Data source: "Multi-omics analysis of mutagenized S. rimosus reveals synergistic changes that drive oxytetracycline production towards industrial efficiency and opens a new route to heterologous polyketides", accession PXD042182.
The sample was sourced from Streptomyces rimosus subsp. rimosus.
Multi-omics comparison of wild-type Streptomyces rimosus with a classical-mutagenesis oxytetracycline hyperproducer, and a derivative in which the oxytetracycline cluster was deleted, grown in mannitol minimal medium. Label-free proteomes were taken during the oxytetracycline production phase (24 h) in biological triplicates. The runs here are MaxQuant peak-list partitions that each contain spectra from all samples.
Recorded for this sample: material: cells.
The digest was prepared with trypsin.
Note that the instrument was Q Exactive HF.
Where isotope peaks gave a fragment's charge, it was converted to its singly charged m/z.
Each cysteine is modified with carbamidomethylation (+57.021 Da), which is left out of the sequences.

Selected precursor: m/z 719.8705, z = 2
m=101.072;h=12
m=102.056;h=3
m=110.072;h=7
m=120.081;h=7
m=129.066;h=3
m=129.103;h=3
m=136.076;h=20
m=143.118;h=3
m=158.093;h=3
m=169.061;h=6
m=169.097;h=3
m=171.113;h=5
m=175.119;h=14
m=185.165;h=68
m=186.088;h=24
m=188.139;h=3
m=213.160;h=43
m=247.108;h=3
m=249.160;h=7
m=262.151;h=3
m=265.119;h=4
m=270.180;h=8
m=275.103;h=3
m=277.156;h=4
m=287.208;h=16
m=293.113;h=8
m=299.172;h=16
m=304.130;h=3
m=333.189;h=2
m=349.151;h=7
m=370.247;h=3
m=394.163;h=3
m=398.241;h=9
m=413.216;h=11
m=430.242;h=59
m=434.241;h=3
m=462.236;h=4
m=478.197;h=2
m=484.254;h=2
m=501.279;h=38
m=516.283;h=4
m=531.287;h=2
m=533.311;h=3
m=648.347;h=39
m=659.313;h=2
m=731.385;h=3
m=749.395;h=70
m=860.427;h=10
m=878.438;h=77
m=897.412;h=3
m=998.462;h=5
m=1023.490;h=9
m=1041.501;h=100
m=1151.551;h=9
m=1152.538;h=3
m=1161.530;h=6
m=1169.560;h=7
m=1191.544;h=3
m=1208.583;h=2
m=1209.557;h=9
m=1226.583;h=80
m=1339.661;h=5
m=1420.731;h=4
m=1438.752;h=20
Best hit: VLGQYETFAPASR
Chance of being right: 99%
Calculated mass: 1437.7252 Da
Error: +0.8 ppm
Backbone bonds with an ion: 12 of 12
Protein: Coenzyme F420 biosynthesis-associated protein (SRIMR7_17320, A0ABY3Z0T5)
Taxon: Streptomyces rimosus
Marked peaks: 101.072 immonium Q; 102.056 immonium E; 120.081 immonium F; 136.076 immonium Y; 143.118 internal LG-CO; 158.093 y1-NH3; 169.097 internal AP; 171.113 internal LG; 175.119 y1; 185.165 a2; 186.088 internal GQ; 213.160 b2; 262.151 y2; 265.119 internal YE-CO; 270.180 b3; 275.103 internal YE-H2O; 293.113 internal YE; 299.172 internal LGQ; 333.189 y3; 349.151 internal GQY; 370.247 a4; 394.163 internal YET; 398.241 b4; 413.216 y4-NH3; 430.242 y4; 462.236 internal LGQY; 478.197 internal GQYE; 484.254 y5-NH3; 501.279 y5; 648.347 y6; 731.385 y7-H2O; 749.395 y7; 860.427 y8-H2O; 878.438 y8; 1023.490 y9-H2O; 1041.501 y9; 1151.551 y10-H2O; 1152.538 y10-NH3; 1169.560 y10; 1209.557 y11-NH3; 1226.583 y11; 1339.661 y12